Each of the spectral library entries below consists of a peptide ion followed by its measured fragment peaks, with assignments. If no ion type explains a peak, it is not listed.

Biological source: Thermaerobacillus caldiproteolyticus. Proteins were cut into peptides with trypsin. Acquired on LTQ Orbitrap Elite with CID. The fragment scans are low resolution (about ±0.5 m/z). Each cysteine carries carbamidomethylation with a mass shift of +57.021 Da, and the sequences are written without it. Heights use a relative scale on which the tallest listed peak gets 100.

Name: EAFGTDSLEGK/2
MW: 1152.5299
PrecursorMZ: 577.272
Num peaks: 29
201.1 10 b2
204.1 28 y2
315.2 8 y3-H2O
330.1 16 b3-H2O
333.2 23 y3
387.1 8 b4-H2O
446.4 7 y4
468.4 40 y9-H2O++
477.4 100 y9++
488.2 24 b5-H2O
533.2 22 y5
534.2 5 y5 isotope
568.1 36 parent-H2O++
603.3 9 b6-H2O
648.3 68 y6
649.3 19 y6 isotope
690.3 11 b7-H2O
749.4 25 y7
750.3 13 y7 isotope
788.3 7 y8-H2O
803.4 6 b8-H2O
806.4 65 y8
807.4 30 y8 isotope
932.4 16 b9-H2O
933.3 7 b9-H2O isotope
950.3 6 b9
953.4 34 y9
954.6 9 y9 isotope
1006.5 8 y10-H2O
Match probability: 99%

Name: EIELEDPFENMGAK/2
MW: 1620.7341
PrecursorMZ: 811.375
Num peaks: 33
243.2 5 b2
354.3 16 b3-H2O
372.2 13 b3
406.2 3 y4
467.2 13 b4-H2O
468.3 3 b4-H2O isotope
485.4 6 b4
520.2 9 y5
521.3 3 y5 isotope
586.4 4 a5
596.2 10 b5-H2O
614.3 14 b5
615.4 5 b5 isotope
649.3 8 y6
650.3 3 y6 isotope
690.3 16 y12++
711.2 4 b6-H2O
729.5 18 b6
730.5 3 b6 isotope
796.3 4 y7
893.4 68 y8
894.4 37 y8 isotope
1008.5 100 y9
1009.4 50 y9 isotope
1102.6 5 b9
1103.6 4 b9 isotope
1119.6 3 y10-H2O
1137.5 37 y10
1138.5 21 y10 isotope
1250.7 19 y11
1251.5 10 y11 isotope
1379.6 7 y12
1380.7 7 y12 isotope
Match probability: 99%

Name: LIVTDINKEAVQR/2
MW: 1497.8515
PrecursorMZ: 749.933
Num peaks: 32
227.1 8 b2
303.1 5 y2
326.2 5 b3
402.2 7 y3
473.2 20 y4
479.4 7 y8++
524.3 6 b5-H2O
537.0 10 y9++
542.3 8 b5
587.3 30 y10++
602.4 30 y5
603.3 6 y5 isotope
637.0 100 y11++
730.4 17 y6
741.1 45 parent-H2O++
844.5 48 y7
845.4 21 y7 isotope
957.5 32 y8
958.5 12 y8 isotope
1008.6 5 b9-H2O
1026.5 9 b9
1072.6 26 y9
1073.6 8 y9 isotope
1097.7 6 b10
1155.7 5 y10-H2O
1173.6 38 y10
1174.6 15 y10 isotope
1196.6 6 b11
1272.7 17 y11
1273.7 11 y11 isotope
1324.7 9 b12
1325.6 6 b12 isotope
Match probability: 99%